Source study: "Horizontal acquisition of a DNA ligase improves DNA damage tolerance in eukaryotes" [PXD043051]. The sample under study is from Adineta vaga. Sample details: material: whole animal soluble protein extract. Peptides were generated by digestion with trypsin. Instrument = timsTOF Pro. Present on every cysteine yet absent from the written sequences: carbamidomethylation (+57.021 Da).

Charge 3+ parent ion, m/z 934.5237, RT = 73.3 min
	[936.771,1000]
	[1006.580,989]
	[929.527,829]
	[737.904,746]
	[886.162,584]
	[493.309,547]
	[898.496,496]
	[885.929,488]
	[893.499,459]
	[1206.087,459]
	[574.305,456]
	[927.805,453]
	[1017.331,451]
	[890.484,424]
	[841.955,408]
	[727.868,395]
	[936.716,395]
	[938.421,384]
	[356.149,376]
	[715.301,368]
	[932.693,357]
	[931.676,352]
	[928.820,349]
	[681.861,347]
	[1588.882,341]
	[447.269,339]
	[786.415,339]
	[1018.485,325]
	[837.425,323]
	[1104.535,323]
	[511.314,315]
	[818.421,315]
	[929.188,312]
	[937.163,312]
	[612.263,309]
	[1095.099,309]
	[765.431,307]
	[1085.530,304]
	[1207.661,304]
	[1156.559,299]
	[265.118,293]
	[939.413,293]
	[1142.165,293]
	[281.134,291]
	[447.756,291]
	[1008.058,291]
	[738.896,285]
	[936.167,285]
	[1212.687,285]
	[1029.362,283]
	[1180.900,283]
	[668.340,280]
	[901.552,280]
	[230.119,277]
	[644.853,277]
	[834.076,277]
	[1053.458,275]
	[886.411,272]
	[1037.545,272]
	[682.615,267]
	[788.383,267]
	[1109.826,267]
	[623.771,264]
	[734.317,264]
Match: VRPLNANQIPEELLNDKELNLQIK
Posterior probability: 90%
Modifications: none
Monoisotopic mass: 2800.5447 Da
Intensity explained: 17%
Cleavages seen: 7 of 23
Neutral mass: 2800.549 Da
Fragment matches: 493.31: y8++ | 898.50: y15++ | 765.43: b7 | 893.50: b8 +Q | 1006.58: b9 +I | 737.90: b13++ | 1037.55: b18++ | 1207.66: b21++ +LNL